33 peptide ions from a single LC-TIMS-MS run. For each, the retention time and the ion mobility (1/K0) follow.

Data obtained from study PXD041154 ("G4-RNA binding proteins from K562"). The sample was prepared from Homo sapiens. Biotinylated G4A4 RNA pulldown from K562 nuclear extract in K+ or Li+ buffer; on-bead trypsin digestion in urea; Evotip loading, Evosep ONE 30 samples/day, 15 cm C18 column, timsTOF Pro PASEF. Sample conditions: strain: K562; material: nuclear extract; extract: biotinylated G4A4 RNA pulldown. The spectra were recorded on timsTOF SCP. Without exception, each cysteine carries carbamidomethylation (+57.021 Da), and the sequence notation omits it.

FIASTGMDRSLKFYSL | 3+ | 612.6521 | 32.4 min | 0.826
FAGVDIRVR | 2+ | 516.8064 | 21.2 min | 0.869
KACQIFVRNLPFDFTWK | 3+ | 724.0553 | 35.3 min | 0.930
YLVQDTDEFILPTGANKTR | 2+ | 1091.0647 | 29.3 min | 1.222
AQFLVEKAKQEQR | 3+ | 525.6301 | 13.5 min | 0.788
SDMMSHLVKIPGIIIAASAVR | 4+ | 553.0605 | 41.4 min | 0.838
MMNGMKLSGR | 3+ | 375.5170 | 15.4 min | 0.718
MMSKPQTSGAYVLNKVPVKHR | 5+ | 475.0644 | 15.9 min | 0.839
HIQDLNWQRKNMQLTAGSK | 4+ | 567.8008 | 18.0 min | 0.833
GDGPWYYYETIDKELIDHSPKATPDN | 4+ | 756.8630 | 39.4 min | 0.952
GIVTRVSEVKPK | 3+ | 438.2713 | 13.1 min | 0.745
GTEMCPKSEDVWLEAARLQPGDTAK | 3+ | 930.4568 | 28.5 min | 1.098
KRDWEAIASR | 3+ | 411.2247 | 14.8 min | 0.752
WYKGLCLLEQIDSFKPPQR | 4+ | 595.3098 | 36.9 min | 0.855
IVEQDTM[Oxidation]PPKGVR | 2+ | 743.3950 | 11.7 min | 0.996
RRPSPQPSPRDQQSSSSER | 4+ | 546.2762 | 5.6 min | 0.799
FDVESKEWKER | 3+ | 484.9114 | 16.7 min | 0.799
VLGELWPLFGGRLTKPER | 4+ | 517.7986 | 36.0 min | 0.805
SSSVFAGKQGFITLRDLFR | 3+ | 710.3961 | 36.9 min | 0.971
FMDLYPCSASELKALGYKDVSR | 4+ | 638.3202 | 31.5 min | 0.902
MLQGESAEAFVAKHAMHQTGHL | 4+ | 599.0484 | 24.1 min | 0.894
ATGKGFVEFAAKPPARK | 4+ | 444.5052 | 15.1 min | 0.740
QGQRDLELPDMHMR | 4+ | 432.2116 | 21.6 min | 0.747
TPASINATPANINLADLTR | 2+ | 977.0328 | 32.3 min | 1.147
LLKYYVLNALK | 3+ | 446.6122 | 29.4 min | 0.747
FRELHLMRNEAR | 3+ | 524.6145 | 14.8 min | 0.819
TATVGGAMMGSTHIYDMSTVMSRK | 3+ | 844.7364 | 27.8 min | 1.086
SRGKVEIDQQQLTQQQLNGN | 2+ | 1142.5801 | 17.7 min | 1.175
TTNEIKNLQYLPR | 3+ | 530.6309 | 22.8 min | 0.834
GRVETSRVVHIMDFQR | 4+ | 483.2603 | 20.1 min | 0.815
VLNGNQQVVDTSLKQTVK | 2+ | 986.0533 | 19.0 min | 1.182
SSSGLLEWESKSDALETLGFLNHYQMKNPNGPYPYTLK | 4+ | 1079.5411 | 40.0 min | 1.141
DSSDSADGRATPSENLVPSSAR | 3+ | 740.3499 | 17.5 min | 0.890